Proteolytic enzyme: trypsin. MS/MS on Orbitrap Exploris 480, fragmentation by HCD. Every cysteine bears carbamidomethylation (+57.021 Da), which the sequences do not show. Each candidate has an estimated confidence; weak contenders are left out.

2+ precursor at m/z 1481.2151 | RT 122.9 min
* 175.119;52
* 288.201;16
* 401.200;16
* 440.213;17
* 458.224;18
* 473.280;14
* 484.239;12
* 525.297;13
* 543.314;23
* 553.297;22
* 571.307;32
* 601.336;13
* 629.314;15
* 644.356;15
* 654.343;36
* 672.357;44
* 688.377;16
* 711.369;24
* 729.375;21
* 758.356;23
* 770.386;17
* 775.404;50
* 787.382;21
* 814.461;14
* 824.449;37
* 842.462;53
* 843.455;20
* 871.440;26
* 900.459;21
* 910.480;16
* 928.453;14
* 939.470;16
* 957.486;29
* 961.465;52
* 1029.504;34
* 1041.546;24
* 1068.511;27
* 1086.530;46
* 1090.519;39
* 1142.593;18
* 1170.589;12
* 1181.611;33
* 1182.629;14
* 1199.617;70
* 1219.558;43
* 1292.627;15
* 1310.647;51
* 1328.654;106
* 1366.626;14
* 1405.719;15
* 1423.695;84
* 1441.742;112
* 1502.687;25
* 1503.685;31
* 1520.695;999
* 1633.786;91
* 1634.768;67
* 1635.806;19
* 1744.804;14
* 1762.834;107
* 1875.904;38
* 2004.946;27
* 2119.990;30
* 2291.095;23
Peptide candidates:
  GLETGLTGLDEIEIPGFEEGESSQNAIR - 99%
Elemental formula: C126H201N33O49
Monoisotopic mass: 2960.4251 Da
Error: -3.2 ppm
Bonds covered: 21 of 27
Precursor neutral mass: 2960.416 Da
Stretches of unproven order: G1-T4, P15-G16, G20-E21, N25-A26
Peak annotations:
y14 1520.695
b14 1441.742
y16 1762.834
b13 1328.654
y15 1633.786
b12 1199.617
b9 842.462
y9 961.465
y1 175.119
b13-H2O 1310.647
y7 775.404
b11 1086.530
b7 672.357
y11 1219.558
y10 1090.519
y17 1875.904
b9-H2O 824.449
b7-H2O 654.343
b12-H2O 1181.611
b6 571.307
y14-NH3 1503.685
y19 2119.990
b10 957.486
y18 2004.946
b11-H2O 1068.511
y14-H2O 1502.687
b8-H2O 711.369
a6 543.314
b6-H2O 553.297
b8 729.375
b5 458.224
b5-H2O 440.213
y2 288.201
b10-H2O 939.470
y6 688.377
b4 401.200
a7 644.356
y4 473.280
y16-H2O 1744.804
a9 814.461
y12 1366.626
y5 601.336